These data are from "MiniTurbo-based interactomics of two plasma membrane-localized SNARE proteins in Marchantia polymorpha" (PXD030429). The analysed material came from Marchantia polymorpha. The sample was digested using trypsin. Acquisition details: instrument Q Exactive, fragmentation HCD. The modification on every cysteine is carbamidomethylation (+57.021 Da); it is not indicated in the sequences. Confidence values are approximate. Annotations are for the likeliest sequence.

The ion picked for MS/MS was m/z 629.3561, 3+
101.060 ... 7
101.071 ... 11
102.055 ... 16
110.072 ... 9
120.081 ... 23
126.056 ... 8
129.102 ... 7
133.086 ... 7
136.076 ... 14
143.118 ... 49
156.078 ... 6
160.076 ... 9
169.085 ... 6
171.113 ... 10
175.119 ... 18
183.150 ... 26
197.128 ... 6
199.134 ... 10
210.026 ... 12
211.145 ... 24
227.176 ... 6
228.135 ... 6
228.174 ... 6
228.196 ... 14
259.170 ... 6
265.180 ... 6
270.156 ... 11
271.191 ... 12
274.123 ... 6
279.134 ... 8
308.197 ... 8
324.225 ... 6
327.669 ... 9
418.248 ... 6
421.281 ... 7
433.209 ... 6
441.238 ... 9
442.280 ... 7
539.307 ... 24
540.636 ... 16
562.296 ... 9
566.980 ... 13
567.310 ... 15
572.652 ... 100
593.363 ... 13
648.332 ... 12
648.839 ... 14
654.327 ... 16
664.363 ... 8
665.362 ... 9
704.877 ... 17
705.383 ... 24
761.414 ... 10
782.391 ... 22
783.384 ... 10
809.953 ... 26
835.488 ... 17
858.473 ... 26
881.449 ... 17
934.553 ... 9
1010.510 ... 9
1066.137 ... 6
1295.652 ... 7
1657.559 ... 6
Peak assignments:
ion	m/z
Q immonium	101.071
E immonium	102.055
H immonium	110.072
a2+	143.118
b2+	171.113
y1+	175.119
y4++	270.156
internal LPP	308.197
internal PIL	324.225
y5++	327.669
internal LPPI	421.281
y7++	441.238
y4+	539.307
y9++	562.296
y15+++	572.652
internal PPILTA	593.363
y11++	648.332
y11++ 13C	648.839
y5+	654.327
y12++	704.877
y12++ 13C	705.383
y13++	761.414
y6+	782.391
y14++	809.953
y15++	858.473
y7+	881.449
y8+	1010.510
y11+	1295.652
Candidate peptides: {"GLPPILTALEVQDHNIR": "99%"}
Modifications: none
Chemical formula: C84H140N24O25
Intensity explained: 58%
Protein match: ATP synthase subunit beta (AXG93_1502s1050, A0A176WFE7)
Precursor neutral mass: 1885.046 Da